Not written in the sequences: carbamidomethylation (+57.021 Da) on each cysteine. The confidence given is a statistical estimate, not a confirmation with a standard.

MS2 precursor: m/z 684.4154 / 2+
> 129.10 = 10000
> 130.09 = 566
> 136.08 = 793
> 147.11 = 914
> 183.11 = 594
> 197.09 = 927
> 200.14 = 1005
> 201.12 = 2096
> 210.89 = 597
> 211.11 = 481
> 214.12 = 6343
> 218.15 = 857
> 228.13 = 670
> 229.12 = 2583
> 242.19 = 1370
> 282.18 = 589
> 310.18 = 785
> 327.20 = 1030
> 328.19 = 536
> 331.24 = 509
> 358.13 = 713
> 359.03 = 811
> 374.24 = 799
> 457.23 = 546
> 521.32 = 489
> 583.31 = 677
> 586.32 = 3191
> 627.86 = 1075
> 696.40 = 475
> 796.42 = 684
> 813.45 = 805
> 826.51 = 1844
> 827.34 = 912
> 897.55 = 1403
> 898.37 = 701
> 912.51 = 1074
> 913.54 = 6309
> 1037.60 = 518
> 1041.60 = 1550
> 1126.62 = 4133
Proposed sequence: VNIKPSVVAELAK [0.99]
Chemical formula: C62H110N16O18 | Calculated mass: 1366.8184 Da | Share of listed intensity explained: 53% | Bond coverage: 6 of 12 | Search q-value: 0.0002 | From protein: 4-hydroxy-tetrahydrodipicolinate synthase (dapA2, Q17ZW8) | Organism: Clostridioides difficile | Precursor neutral mass: 1366.816 Da | Order taken from the database: V1-N2, P5-E10
Annotated peaks:
147.11 → y1
218.15 → y2
331.24 → y3
913.54 → y9
521.32 → y10^2
214.12 → b2
327.20 → b3
1037.60 → b10
129.10 → y1-18
130.09 → y1-17
200.14 → y2-18
201.12 → y2-17
197.09 → b2-17
310.18 → b3-17
583.31 → internal-PSVVAE
Probably mixed in: EVVEVQVPDGVAK (2+), giving b2 229.12, b3 328.19, y4 374.24, b4 457.23, y6 586.32, y8 813.45, y9 912.51

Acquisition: This one is from Clostridioides difficile 630. Recorded for this sample: strain: 630; material: spores; extract: total spore proteins, urea 8 M. The sample was digested using trypsin. Data were collected with HCD fragmentation on Q Exactive HF.